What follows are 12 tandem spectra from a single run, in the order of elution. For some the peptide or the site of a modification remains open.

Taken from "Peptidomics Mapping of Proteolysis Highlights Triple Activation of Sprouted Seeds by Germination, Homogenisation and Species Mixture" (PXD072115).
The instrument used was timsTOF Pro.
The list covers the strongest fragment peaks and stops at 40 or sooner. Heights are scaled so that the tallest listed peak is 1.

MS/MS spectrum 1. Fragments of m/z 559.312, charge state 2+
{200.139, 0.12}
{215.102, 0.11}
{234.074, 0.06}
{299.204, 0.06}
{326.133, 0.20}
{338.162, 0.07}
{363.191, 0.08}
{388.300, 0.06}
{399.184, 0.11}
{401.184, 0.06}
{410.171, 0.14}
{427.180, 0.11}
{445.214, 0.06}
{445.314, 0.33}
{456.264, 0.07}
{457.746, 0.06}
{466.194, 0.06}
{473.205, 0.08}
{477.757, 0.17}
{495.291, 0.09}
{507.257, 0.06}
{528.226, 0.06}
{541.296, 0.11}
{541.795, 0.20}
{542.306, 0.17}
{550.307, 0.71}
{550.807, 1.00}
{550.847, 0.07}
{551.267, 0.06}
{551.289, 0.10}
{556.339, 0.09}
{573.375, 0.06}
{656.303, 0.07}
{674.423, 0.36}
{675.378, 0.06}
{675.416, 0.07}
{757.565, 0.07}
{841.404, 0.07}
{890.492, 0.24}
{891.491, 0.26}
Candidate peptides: {"QVDTTQGKIK": "confident"}
Elemental formula: C47H84N14O17 | Monoisotopic mass: 1116.6139 Da
Annotation: 200.14: a2 | 215.10: internal-VD | 326.13: b3-NH3 | 427.18: b4-NH3 | 445.31: y4 | 477.76: b9-NH3²⁺ | 495.29: y9²⁺ | 528.23: b5-NH3 | 550.31: parent-H2O²⁺ | 550.81: parent-NH3²⁺ | 556.34: y5-NH3 | 573.38: y5 | 674.42: y6 | 841.40: b8-NH3 | 890.49: y8 | 891.49: y8 13C

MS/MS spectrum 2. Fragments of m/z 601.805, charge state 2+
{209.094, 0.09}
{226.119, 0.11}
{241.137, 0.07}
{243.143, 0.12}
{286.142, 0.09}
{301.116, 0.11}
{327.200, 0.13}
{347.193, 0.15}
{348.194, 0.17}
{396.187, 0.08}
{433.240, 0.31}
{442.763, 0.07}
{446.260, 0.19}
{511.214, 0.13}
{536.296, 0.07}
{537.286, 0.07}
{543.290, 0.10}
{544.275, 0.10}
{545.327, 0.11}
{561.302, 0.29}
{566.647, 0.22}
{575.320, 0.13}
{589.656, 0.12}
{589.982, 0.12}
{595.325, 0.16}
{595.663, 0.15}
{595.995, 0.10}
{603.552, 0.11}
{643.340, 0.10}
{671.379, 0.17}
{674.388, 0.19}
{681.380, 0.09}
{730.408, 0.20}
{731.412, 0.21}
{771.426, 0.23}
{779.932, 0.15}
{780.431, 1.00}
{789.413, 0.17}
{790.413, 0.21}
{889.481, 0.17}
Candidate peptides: {"EVGQDIQSKAQ": "confident"}
Elemental formula: C49H83N15O20 | Monoisotopic mass: 1201.5939 Da | Species: Cicer arietinum
Annotation: 286.14: b3 | 301.12: internal-GQD | 396.19: b4-H2O | 433.24: y4 | 511.21: b5-H2O | 537.29: y10²⁺ | 543.29: y5-H2O | 544.28: y5-NH3 | 561.30: y5 | 674.39: y6 | 789.41: y7

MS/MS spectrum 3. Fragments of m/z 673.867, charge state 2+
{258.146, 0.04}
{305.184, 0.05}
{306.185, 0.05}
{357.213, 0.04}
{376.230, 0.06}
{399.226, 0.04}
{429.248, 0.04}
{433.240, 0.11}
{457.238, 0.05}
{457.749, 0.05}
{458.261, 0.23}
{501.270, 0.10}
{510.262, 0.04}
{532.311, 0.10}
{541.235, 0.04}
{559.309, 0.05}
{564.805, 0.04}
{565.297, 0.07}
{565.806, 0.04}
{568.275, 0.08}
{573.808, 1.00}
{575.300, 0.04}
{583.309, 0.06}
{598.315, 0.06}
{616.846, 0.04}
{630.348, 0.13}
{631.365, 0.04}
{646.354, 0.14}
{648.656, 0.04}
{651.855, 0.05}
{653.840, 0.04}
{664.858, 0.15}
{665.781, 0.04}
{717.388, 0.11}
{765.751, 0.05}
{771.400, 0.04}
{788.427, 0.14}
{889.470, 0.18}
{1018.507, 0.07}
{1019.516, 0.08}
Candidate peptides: {"SIKETAANVGASAK": "confident"}
Elemental formula: C56H99N17O21 | Monoisotopic mass: 1345.7201 Da | Species: Cicer arietinum
Annotation: 258.15: internal-KE | 305.18: y3 | 433.24: y5 | 457.75: b9²⁺ | 458.26: b4 | 532.31: y6 | 559.31: b5 | 564.81: y12-H2O²⁺ | 565.30: b12²⁺ | 573.81: y12²⁺ | 630.35: b6 | 646.35: y7 | 664.86: parent-H2O²⁺ | 717.39: y8 | 771.40: y9-NH3 | 788.43: y9 | 889.47: y10 | 1018.51: y11 | 1019.52: y11 13C

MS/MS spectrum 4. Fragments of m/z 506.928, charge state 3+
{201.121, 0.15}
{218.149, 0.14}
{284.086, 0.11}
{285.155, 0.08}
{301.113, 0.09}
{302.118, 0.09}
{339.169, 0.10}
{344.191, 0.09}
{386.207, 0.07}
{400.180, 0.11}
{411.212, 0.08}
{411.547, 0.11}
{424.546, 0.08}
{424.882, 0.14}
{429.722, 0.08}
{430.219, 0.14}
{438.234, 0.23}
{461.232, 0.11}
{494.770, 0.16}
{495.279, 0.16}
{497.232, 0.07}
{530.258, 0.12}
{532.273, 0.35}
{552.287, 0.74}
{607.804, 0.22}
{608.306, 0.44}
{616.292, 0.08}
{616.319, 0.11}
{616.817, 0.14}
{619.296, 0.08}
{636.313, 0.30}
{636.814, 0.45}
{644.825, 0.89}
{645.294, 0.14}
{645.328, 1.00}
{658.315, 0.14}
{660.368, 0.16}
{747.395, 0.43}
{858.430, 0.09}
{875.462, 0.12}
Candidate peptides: {"EVGQDIQSKAQDAK selected as M+2": "confident"}
Elemental formula: C62H105N19O25 | Monoisotopic mass: 1515.7529 Da | Species: Cicer arietinum
Annotation: 201.12: a2 | 218.15: y2 | 285.16: internal-VGQ | 301.11: internal-GQD | 344.19: internal-QSK | 400.18: internal-VGQD | 411.21: y11³⁺ | 411.55: y11³⁺ 13C | 429.72: y8-NH3²⁺ | 430.22: y12³⁺ | 438.23: y8²⁺ | 461.23: y4 | 494.77: y9²⁺ | 532.27: y5 | 552.29: y10²⁺ | 607.80: y11-NH3²⁺ | 608.31: y11-NH3²⁺ 13C | 616.32: y11²⁺ | 616.82: y11²⁺ 13C | 636.31: y12-NH3²⁺ | 636.81: y12-NH3²⁺ 13C | 644.83: y12²⁺ | 645.33: y12²⁺ 13C | 660.37: y6 | 747.40: y7 | 858.43: y8-NH3 | 875.46: y8

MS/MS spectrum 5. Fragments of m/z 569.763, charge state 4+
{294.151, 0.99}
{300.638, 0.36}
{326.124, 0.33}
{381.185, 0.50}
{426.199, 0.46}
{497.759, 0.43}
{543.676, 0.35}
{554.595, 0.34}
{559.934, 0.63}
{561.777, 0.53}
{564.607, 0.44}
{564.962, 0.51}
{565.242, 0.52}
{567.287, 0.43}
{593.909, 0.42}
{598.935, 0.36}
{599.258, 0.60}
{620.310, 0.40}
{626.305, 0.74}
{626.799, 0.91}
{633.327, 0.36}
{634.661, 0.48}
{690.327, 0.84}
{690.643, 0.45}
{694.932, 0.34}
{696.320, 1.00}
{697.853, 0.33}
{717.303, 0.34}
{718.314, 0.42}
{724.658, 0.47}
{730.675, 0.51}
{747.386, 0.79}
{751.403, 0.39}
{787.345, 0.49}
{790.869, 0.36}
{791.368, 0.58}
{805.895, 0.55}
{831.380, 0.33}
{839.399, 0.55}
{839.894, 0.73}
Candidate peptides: {"SSVGHMPSNQEESRDFQNVK": "probable"}
Elemental formula: C93H146N30O35S | Monoisotopic mass: 2275.0288 Da | Species: Cicer arietinum
Annotation: 559.93: y14³⁺ | 561.78: y9²⁺ | 599.26: b6 | 626.31: y10²⁺ | 690.33: y11²⁺ | 696.32: b7 | 790.87: y13²⁺ | 791.37: y13²⁺ 13C | 839.40: y14²⁺ | 839.89: y14²⁺ 13C

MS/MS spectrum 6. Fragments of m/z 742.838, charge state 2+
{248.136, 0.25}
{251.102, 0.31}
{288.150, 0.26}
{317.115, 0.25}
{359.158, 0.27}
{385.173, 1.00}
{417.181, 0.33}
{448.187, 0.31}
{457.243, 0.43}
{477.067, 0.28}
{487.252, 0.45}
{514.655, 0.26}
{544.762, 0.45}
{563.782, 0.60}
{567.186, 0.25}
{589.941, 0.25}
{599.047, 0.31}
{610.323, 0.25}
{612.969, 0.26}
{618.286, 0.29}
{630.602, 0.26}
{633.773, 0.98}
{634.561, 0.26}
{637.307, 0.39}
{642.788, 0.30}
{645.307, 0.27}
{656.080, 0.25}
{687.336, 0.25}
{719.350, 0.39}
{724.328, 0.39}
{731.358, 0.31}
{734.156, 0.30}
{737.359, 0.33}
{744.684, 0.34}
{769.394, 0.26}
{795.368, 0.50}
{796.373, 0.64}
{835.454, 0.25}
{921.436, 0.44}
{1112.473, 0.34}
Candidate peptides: {"ISTAGMEASGTSNMK": "probable"}
Elemental formula: C58H101N17O24S2 | Monoisotopic mass: 1483.6647 Da
Annotation: 633.77: y13-H2O²⁺ | 637.31: y6 | 642.79: y13²⁺ | 724.33: y7 | 795.37: y8 | 1112.47: y11

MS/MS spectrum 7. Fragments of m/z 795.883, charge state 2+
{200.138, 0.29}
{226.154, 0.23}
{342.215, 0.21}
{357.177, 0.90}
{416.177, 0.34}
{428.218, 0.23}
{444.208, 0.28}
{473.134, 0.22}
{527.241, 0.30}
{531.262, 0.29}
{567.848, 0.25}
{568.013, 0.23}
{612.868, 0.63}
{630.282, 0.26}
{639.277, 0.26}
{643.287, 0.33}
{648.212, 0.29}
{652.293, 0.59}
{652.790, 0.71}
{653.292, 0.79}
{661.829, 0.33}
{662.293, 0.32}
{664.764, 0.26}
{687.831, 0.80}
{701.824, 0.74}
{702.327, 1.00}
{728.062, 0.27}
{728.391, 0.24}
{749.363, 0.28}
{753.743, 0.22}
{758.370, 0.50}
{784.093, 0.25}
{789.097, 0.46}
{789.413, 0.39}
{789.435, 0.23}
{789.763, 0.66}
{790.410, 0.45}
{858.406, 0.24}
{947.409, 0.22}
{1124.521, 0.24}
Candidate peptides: {"NLESTEQGKGGSDVLG": "probable"}
Elemental formula: C64H107N19O28 | Monoisotopic mass: 1589.7533 Da | Species: Cicer arietinum
Annotation: 200.14: a2 | 357.18: b3 | 416.18: internal-TEQG | 444.21: b4 | 527.24: b5-H2O | 643.29: b13-H2O²⁺ | 652.29: b13²⁺ | 652.79: b13²⁺ 13C | 653.29: b13²⁺ 13C2 | 701.82: b14²⁺ | 702.33: b14²⁺ 13C | 749.36: b15-H2O²⁺ | 758.37: b15²⁺ | 789.41: y9

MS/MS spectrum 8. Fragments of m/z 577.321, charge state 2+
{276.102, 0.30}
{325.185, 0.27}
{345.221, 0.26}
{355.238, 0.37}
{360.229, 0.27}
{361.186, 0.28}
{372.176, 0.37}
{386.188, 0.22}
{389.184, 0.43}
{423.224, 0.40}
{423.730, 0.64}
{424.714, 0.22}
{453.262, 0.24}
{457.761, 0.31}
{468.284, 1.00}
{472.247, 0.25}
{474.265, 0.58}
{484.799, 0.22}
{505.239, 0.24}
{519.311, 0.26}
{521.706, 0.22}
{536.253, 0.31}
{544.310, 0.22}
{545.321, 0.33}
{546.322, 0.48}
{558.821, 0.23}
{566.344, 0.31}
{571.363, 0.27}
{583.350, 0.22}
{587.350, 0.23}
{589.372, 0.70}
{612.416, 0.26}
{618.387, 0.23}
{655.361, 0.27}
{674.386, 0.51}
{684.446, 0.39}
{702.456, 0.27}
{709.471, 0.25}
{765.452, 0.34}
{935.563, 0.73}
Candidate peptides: {"M[Oxidation]QIFVKTLTG": "possible"}
Annotation: 276.10: b2 | 325.19: b3-CH4SO | 360.23: internal-IFV | 361.19: a3 | 389.18: b3 | 423.73: b7-H2O²⁺ | 519.31: y5 | 536.25: b4 | 545.32: parent-CH4SO²⁺ | 618.39: y6 | 765.45: y7

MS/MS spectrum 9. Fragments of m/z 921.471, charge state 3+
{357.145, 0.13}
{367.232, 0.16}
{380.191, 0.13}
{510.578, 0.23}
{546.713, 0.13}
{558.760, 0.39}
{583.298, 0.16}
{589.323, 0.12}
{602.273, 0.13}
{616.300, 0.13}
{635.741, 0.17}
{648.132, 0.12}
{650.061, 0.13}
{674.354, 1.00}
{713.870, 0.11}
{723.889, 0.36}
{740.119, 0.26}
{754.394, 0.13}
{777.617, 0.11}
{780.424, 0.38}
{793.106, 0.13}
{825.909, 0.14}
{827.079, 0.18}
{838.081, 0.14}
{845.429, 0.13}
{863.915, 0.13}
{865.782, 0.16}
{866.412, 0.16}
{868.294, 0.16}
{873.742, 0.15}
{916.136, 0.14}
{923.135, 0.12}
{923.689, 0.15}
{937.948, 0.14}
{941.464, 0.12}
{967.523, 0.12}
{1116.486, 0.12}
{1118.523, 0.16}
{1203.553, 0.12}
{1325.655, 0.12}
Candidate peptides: {"IATPANWKPGDPVVISPDVTNEQAKD": "possible"}
Annotation: 558.76: y10²⁺ | 602.27: y11²⁺ | 616.30: b12-NH3²⁺ | 674.35: b13²⁺ | 723.89: b14²⁺ | 754.39: b7 | 780.42: b15²⁺ | 863.92: y16²⁺ | 1203.55: y11

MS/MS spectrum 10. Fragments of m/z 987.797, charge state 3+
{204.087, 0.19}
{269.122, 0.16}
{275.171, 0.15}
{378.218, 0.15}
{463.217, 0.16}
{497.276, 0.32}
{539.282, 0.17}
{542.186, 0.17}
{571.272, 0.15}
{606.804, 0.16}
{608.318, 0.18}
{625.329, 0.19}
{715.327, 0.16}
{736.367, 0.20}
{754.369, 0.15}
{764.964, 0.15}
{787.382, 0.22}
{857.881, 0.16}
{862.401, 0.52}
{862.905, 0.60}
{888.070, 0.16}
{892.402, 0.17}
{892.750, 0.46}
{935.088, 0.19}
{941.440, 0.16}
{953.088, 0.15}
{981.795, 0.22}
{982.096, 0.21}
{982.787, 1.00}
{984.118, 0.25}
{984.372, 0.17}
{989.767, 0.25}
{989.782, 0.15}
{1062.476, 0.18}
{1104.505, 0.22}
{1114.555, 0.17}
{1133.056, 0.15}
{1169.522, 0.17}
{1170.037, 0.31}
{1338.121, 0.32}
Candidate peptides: {"ASQPLQEGEYIPTSEGIGENVSNYTQK plus a sodium ion in place of a proton (+21.982 Da), site not determined": "possible"}
Annotation: 269.12: b3-H2O | 275.17: y2 | 497.28: b5 | 539.28: y4 | 625.33: b6 | 736.37: b7-H2O | 754.37: b7 | 862.40: y16²⁺ | 862.91: y16²⁺ 13C | 981.80: parent-H2O³⁺ | 1104.51: y20²⁺ | 1338.12: y24²⁺

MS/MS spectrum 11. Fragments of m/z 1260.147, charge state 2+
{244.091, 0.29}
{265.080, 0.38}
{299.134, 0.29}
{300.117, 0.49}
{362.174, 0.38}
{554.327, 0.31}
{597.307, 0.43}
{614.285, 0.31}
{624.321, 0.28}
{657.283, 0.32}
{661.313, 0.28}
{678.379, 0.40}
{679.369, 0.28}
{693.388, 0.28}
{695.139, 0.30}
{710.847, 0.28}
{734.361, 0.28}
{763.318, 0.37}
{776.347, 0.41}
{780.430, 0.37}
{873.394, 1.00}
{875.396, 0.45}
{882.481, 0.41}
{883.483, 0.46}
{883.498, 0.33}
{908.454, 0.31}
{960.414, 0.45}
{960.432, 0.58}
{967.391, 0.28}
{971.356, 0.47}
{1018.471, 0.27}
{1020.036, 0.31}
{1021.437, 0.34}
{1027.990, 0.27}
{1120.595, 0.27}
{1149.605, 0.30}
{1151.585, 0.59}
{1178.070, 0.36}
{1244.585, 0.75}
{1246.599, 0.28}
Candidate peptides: {"IATPANWKPGDPVVISPDVTNEQA": "probable"}
Elemental formula: C112H175N29O37 | Monoisotopic mass: 2518.2704 Da | Species: Cicer arietinum
Annotation: 300.12: internal-SPD | 661.31: y6 | 776.35: y7 | 780.43: b15²⁺ | 873.39: y8 | 882.48: b8 | 883.48: b8 13C | 960.43: y9 | 1151.59: b11

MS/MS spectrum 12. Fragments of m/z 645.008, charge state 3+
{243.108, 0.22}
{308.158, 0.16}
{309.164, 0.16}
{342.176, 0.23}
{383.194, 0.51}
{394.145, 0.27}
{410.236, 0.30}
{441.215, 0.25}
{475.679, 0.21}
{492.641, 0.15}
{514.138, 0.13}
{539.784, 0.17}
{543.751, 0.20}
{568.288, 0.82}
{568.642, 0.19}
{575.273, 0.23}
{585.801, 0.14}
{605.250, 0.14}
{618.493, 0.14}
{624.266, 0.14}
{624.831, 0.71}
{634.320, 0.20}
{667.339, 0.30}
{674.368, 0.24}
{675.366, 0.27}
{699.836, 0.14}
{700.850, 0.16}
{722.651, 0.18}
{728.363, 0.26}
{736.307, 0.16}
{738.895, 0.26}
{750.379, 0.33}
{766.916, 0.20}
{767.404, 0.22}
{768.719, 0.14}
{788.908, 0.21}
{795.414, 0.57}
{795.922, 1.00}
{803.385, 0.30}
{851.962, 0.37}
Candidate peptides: {"ETLGGQVLGKFVENADGAK": "confident"}
Elemental formula: C84H137N23O29 | Monoisotopic mass: 1931.9953 Da | Species: Cicer arietinum
Annotation: 243.11: internal-GGQ | 342.18: internal-GGQV | 383.19: b4-H2O | 539.78: y10²⁺ | 568.29: y11²⁺ | 575.27: y6 | 624.83: y12²⁺ | 667.34: b7-H2O | 674.37: y13²⁺ | 766.92: y15²⁺ | 795.41: y16²⁺ | 795.92: y16²⁺ 13C | 803.39: y8 | 851.96: y17²⁺